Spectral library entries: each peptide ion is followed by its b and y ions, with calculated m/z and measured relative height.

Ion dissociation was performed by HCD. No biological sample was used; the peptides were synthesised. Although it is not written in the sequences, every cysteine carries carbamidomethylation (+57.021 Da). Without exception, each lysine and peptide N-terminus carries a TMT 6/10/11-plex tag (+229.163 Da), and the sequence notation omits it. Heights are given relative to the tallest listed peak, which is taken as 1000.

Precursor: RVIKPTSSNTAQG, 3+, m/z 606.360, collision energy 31
193.639	14 (b1^2)
204.098	329 (y2)
275.135	55 (y3)
478.344	96 (b4^2)
577.395	14 (b6^2)
598.424	14 (b3)
620.911	27 (b7^2)
664.427	41 (b8^2)
721.448	288 (b9^2)
771.972	562 (b10^2)
807.491	1000 (b11^2)

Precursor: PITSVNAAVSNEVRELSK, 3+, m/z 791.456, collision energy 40
327.223	70 (b1)
376.276	1000 (y1)
431.271	47 (y5^2)
440.307	465 (b2)
463.308	372 (y2)
480.806	523 (y6^2)
541.355	244 (b3)
545.327	47 (y7^2)
576.392	314 (y3)
628.387	360 (b4)
645.864	81 (y9^2)
695.399	47 (y10^2)
705.434	326 (y4)
727.455	326 (b5)
730.917	70 (y11^2)
766.436	116 (y12^2)
823.457	163 (y13^2)
834.468	93 (b14^2)
841.498	326 (b6)
861.536	70 (y5)
872.991	128 (y14^2)
912.535	302 (b7)
916.507	209 (y15^2)
960.604	105 (y6)
967.031	419 (y16^2)
983.572	372 (b8)
1023.573	93 (y17^2)
1082.641	186 (b9)
1089.646	58 (y7)
1169.673	81 (b10)
1203.689	81 (y8)
1290.721	198 (y9)
1389.790	105 (y10)
1412.758	81 (b12)
1460.827	105 (y11)
1531.864	93 (y12)
1645.907	140 (y13)
1832.007	70 (y15)

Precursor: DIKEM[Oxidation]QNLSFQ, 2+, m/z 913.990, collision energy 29
147.076	773 (y1)
294.145	621 (y2)
345.197	758 (b1)
381.177	106 (y3)
458.281	182 (b2)
494.261	45 (y4)
546.312	106 (b5^2)
610.341	212 (b6^2)
667.363	1000 (b7^2)
723.905	758 (b8^2)
767.421	667 (b9^2)
815.539	91 (b3)
840.955	212 (b10^2)
944.582	106 (b4)
1091.617	15 (b5)
1219.676	15 (b6)

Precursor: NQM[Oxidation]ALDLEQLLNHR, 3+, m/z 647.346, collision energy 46
175.119	460 (y1)
312.178	160 (y2)
344.213	300 (b1)
426.221	160 (y3)
455.249	30 (y7^2)
472.272	1000 (b2)
539.305	240 (y4)
619.307	380 (b3)
652.389	190 (y5)
690.344	320 (b4)
780.448	170 (y6)
803.428	40 (b5)
909.490	110 (y7)
918.455	190 (b6)
1022.574	50 (y8)
1137.601	60 (y9)

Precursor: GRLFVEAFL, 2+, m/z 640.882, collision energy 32
132.102	90 (y1)
279.170	390 (y2)
350.207	20 (y3)
352.226	70 (b4^2)
401.760	130 (b5^2)
443.293	40 (b2)
466.282	910 (b6^2)
501.800	880 (b7^2)
556.377	60 (b3)
575.335	1000 (b8^2)
703.445	20 (b4)
802.514	50 (b5)
931.556	180 (b6)
1002.593	230 (b7)
1149.662	50 (b8)

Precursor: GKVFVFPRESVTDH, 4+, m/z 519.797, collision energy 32
156.077	380 (y1)
271.104	40 (y2)
322.728	10 (b2^2)
372.151	20 (y3)
372.263	20 (b3^2)
445.797	50 (b4^2)
463.964	20 (b8^3)
495.331	90 (b5^2)
506.978	10 (b9^3)
535.989	20 (b10^3)
568.865	60 (b6^2)
569.012	20 (b11^3)
602.694	70 (b12^3)
641.036	1000 (b13^3)

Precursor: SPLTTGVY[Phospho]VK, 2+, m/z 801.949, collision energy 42
317.202	1000 (b1)
376.276	740 (y1)
414.255	50 (b2)
437.735	10 (y5^2)
475.344	230 (y2)
527.339	210 (b3)
628.387	130 (b4)
718.374	150 (y3)
729.434	60 (b5)
786.456	120 (b6)
817.442	40 (y4)
874.464	130 (y5)
885.524	80 (b7)
975.511	70 (y6)
1076.559	40 (y7)
1128.554	20 (b8)
1286.696	20 (y9)

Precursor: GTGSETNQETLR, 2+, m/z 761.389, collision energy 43
175.119	1000 (y1)
287.192	310 (b1)
288.203	230 (y2)
388.239	190 (b2)
389.251	480 (y3)
445.261	220 (b3)
518.293	100 (y4)
532.293	300 (b4)
646.352	90 (y5)
661.335	600 (b5)
760.395	90 (y6)
762.383	300 (b6)
861.442	200 (y7)
876.426	310 (b7)
990.485	50 (y8)
1004.485	110 (b8)
1077.517	50 (y9)
1133.527	100 (b9)
1134.539	160 (y10)
1234.575	40 (b10)
1235.586	70 (y11)
1347.659	110 (b11)

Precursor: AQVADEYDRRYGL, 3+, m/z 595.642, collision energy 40
132.102	80 (y1)
189.123	80 (y2)
301.207	270 (b1)
332.698	490 (y5^2)
390.212	30 (y6^2)
429.266	1000 (b2)
471.743	130 (y7^2)
508.288	110 (y4)
528.334	490 (b3)
536.265	410 (y8^2)
593.778	20 (y9^2)
599.371	150 (b4)
629.297	20 (y10^2)
639.320	40 (b9^2)
664.389	120 (y5)
678.831	30 (y11^2)
714.398	550 (b5)
742.860	20 (y12^2)
843.441	100 (b6)
1121.531	50 (b8)

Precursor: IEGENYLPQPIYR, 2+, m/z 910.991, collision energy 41
175.119	580 (y1)
338.182	150 (y2)
343.254	490 (b1)
451.266	20 (y3)
472.297	390 (b2)
529.318	180 (b3)
548.319	360 (y4)
658.361	400 (b4)
676.378	40 (y5)
772.404	1000 (b5)
773.430	640 (y6)
886.515	90 (y7)
935.467	580 (b6)
1048.551	240 (b7)
1049.578	180 (y8)
1145.604	10 (b8)
1163.621	120 (y9)
1273.663	30 (b9)
1292.663	20 (y10)
1349.685	120 (y11)
1478.727	80 (y12)

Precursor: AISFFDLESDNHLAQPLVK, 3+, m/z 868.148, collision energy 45
301.207	560 (b1)
376.276	670 (y1)
414.291	390 (b2)
475.344	360 (y2)
501.323	460 (b3)
588.428	130 (y3)
648.392	400 (b4)
685.481	510 (y4)
795.460	140 (b5)
803.391	10 (b12^2)
884.577	60 (y6)
910.487	1000 (b6)
1023.571	140 (b7)
1152.614	110 (b8)
1239.646	20 (b9)
1354.673	90 (b10)
1468.716	60 (b11)

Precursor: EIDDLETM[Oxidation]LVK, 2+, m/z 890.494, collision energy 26
359.213	320 (b1)
376.276	1000 (y1)
472.297	250 (b2)
475.344	170 (y2)
587.324	800 (b3)
588.428	160 (y3)
702.351	770 (b4)
735.464	110 (y4)
815.435	200 (b5)
944.477	330 (b6)
965.554	90 (y6)
1045.525	110 (b7)
1078.638	460 (y7)
1193.665	420 (y8)
1308.692	110 (y9)
1404.713	270 (b10)
1421.776	90 (y10)

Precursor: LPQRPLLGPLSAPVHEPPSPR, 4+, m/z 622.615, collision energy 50
175.119	290 (y1)
228.632	10 (y4^2)
272.172	150 (y2)
277.158	20 (y5^2)
343.254	580 (b1)
359.204	90 (y3)
362.737	50 (b4^2)
411.263	20 (b5^2)
440.307	20 (b2)
456.257	260 (y4)
467.805	80 (b6^2)
524.347	70 (b7^2)
552.858	610 (b8^2)
553.309	1000 (y5)
556.314	20 (y16^3)
568.366	50 (b3)
601.385	140 (b9^2)
657.927	210 (b10^2)
682.352	60 (y6)
701.443	330 (b11^2)
724.467	40 (b4)
736.961	70 (b12^2)
785.488	20 (b13^2)
819.411	60 (y7)
1047.688	30 (b7)
1104.709	80 (b8)

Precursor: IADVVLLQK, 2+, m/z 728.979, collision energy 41
343.254	320 (b1)
376.276	320 (y1)
414.291	140 (b2)
415.289	10 (y5^2)
504.334	280 (y2)
529.318	1000 (b3)
617.418	250 (y3)
628.387	480 (b4)
727.455	500 (b5)
730.502	220 (y4)
829.571	120 (y5)
840.539	310 (b6)
928.639	90 (y6)
953.623	100 (b7)
1043.666	40 (y7)
1081.682	30 (b8)
1114.703	80 (y8)